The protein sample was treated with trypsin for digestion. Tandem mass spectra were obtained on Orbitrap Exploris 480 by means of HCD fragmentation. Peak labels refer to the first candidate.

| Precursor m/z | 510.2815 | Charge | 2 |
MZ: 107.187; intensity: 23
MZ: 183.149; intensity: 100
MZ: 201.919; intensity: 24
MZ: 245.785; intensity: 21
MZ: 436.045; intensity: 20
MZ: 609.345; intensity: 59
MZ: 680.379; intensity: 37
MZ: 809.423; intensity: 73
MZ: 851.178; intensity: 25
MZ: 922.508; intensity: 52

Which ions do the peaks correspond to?
609.345,y5
680.379,y6 +A
809.423,y7 +E
922.508,y8 +L
183.149,a2

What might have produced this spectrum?
PLEAPFAFK 99%

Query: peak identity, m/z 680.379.
m/z 680.379 is y6: the last 6 residues (APFAFK), charge 1+.

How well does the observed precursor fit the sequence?
Calculated m/z 510.2817 implies an error of -0.3 ppm.